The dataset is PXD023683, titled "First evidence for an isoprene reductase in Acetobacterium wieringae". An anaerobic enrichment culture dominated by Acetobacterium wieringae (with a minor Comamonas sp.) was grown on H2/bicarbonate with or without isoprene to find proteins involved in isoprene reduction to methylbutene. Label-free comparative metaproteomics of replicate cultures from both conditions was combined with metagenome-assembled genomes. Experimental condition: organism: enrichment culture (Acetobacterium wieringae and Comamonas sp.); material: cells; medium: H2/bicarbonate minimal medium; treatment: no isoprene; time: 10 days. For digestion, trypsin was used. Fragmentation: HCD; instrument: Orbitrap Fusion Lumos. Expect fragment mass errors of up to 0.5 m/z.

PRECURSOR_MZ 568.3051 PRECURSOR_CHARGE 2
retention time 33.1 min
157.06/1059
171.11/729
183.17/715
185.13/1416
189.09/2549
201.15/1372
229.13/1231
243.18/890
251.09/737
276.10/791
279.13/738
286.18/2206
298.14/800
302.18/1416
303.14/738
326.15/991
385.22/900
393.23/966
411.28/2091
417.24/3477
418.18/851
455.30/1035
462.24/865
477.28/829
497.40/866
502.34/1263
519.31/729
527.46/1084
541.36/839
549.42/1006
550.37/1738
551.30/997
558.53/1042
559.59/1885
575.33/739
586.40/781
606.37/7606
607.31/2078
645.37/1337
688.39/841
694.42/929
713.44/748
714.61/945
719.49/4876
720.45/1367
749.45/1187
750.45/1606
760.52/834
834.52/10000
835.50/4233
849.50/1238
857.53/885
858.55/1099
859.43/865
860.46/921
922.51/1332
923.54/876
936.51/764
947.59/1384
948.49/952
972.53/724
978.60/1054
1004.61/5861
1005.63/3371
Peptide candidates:
1) MGIDIGSTTIK | 99%
Modifications: none | Formula: C48H86N12O17S | Error: +0.2 ppm | Explained intensity: 56% | Bonds covered: 7 of 10 | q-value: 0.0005 | Measured neutral mass: 1134.596 Da | Order not shown by the fragments: T8-K11
Peak labels:
  171.11 b2-H2O+
  189.09 b2+
  243.18 y2-NH3+
  302.18 b3+
  417.24 b4+
  418.18 b4+ iso1
  462.24 y4+
  502.34 a5+
  549.42 y5+
  559.59 p-H2O++
  606.37 y6+
  607.31 y6+ iso1
  719.49 y7+
  720.45 y7+ iso1
  834.52 y8+
  835.50 y8+ iso1
  947.59 y9+
  948.49 y9+ iso1
  972.53 b10-NH3+
  1004.61 y10+
  1005.63 y10+ iso1